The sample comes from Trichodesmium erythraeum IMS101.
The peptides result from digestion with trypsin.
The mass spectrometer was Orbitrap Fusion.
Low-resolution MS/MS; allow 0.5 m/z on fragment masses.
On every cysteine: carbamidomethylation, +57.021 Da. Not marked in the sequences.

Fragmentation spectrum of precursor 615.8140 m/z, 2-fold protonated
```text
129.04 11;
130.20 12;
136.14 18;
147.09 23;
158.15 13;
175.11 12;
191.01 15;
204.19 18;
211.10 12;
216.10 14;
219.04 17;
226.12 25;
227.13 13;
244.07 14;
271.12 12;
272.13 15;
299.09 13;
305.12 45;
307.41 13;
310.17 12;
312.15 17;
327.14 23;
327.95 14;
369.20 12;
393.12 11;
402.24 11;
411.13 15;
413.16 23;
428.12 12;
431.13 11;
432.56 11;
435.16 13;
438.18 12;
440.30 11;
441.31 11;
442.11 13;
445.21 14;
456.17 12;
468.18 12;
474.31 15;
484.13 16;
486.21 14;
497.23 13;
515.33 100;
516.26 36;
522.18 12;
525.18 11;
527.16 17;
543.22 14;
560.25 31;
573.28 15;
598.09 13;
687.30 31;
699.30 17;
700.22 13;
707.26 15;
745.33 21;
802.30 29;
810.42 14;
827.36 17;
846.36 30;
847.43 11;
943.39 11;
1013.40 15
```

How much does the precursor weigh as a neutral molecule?
With 1.00728 as the proton mass, (m/z − 1.00728) × 2 = 1229.613 Da.

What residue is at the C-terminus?
Lysine, i.e. K.

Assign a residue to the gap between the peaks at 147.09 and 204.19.
The two peaks differ by 57.10; this matches glycine (G), residue mass 57.02.

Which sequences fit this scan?
(ac)-VENTETPLTGK
Match probability: 99%

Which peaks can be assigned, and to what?
129.04 y1-H2O | 147.09 y1 | 204.19 y2 | 271.12 b2 | 305.12 y3 | 468.18 b4-H2O | 486.21 b4 | 497.23 y5-H2O | 515.33 y5 | 516.26 y5 isotope | 745.33 y7 | 846.36 y8 | 847.43 y8 isotope

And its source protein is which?
Transcriptional regulator, AbrB family (Tery_0216, Q119W9), residues 2 to 12.

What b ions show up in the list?
b2 and b4.